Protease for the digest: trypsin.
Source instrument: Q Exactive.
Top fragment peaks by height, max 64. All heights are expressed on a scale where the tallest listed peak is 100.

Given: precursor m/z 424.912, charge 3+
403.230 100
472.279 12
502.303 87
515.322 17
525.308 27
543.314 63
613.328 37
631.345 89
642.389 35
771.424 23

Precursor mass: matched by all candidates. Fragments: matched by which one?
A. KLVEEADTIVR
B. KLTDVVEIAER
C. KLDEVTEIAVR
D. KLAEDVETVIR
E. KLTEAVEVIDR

Select E (KLTEAVEVIDR). Looking at matched b and y ions, we get 0 for A, 0 for B, 0 for C, 0 for D and 7 for E.

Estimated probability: 0.99
Peak labels:
- y3, 403.230
- y4, 502.303
- y5, 631.345
- b4, 472.279
- b5, 543.314
- b6, 642.389
- b7, 771.424
- y5-H2O, 613.328
- b5-H2O, 525.308
- a5, 515.322